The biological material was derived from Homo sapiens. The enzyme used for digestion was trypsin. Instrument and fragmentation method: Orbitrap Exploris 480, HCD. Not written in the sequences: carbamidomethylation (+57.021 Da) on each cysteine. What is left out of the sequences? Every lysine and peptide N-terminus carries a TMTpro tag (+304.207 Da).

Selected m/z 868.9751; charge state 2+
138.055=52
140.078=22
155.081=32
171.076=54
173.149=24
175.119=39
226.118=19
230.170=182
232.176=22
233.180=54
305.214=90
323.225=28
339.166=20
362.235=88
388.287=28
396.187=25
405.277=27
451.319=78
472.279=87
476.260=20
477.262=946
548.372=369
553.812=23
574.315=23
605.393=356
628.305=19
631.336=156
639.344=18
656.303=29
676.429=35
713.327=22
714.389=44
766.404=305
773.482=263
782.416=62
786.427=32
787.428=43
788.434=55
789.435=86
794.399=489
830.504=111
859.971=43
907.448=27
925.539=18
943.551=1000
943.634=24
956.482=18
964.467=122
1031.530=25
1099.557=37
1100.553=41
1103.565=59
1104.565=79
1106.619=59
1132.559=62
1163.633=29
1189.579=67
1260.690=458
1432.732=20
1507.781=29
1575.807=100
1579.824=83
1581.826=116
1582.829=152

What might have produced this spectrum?
GDPGYP[+15.9949]GPAGPK (90%)

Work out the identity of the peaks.
internal PG = 155.081, internal P[+15.9949]G = 171.076, internal GPA = 226.118, intact tag = 305.214, internal P[+15.9949]GPA = 339.166, b1 = 362.235, internal P[+15.9949]GPAG = 396.187, y1 = 451.319, y7++ = 472.279, b2 = 477.262, y2 = 548.372, y8++ = 553.812, b3 = 574.315, y3 = 605.393, b4 = 631.336, y4 = 676.429, a5 = 766.404, y5 = 773.482, b5 = 794.399, y6 = 830.504, p-H2O++ = 859.971, b6 = 907.448, y7 = 943.551, b7 = 964.467, a9 = 1104.565, y8 = 1106.619, b9 = 1132.559, y9 = 1163.633, b10 = 1189.579, y10 = 1260.690